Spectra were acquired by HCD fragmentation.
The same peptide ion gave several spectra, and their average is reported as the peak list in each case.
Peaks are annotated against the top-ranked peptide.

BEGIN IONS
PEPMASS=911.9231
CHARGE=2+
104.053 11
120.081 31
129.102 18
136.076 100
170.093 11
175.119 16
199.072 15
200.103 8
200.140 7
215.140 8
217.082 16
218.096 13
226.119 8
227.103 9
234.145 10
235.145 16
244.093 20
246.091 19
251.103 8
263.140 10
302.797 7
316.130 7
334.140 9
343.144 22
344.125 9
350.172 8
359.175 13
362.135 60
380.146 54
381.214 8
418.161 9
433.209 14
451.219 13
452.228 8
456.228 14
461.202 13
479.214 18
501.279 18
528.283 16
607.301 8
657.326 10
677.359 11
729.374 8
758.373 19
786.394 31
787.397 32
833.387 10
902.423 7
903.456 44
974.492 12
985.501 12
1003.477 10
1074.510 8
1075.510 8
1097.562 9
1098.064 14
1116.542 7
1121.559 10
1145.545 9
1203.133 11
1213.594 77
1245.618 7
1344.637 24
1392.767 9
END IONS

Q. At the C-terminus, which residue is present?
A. K (lysine).

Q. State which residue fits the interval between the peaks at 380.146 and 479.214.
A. The match is valine (V): gap 99.068, residue mass 99.068.

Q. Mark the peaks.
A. 104.053 (immonium M), 120.081 (immonium F), 129.102 (y1-H2O), 136.076 (immonium Y), 199.072 (b2-H2O), 215.140 (internal-IT), 217.082 (b2), 218.096 (internal-MN-CO), 234.145 (y2), 235.145 (internal-YV-CO), 246.091 (internal-MN), 251.103 (internal-SY), 263.140 (internal-YV), 343.144 (internal-PMN), 350.172 (internal-SYV), 359.175 (internal-MNI), 362.135 (b3-H2O), 380.146 (b3), 381.214 (y3), 451.219 (a4), 452.228 (a4 isotope), 456.228 (internal-PMNI), 461.202 (b4-H2O), 479.214 (b4), 528.283 (y4), 607.301 (y10++), 657.326 (y5), 758.373 (y6), 985.501 (y8), 1116.542 (y9), 1213.594 (y10), 1344.637 (y11)

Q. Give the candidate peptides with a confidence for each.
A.
- ESYVMPMNITEFFSK - confident

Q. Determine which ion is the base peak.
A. Ion immonium Y is the peak at m/z 136.076: the immonium ion of tyrosine.

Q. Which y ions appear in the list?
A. y2, y3, y4, y5, y6, y8, y9, y10 and y11.

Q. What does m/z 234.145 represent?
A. Peak m/z 234.145 -> y2: the last 2 residues (SK), charge 1+.

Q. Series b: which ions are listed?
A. b2, b3 and b4.